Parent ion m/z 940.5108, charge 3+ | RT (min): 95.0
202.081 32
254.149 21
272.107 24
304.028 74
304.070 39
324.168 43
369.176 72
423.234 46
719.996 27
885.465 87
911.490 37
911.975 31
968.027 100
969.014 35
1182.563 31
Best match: VSHVSTGGGASLELLEGKVLPGVDALSNI (toss-up)
Fragment matches: 968.027 [b20++], 885.465 [y9+], 369.176 [internal PGVD], 423.234 [b4+], 324.168 [b3+], 911.490 [b19++], 202.081 [internal SN], 1182.563 [b13+], 254.149 [internal PGV]

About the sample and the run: Proteolysis was carried out with trypsin. The instrument was Q Exactive HF.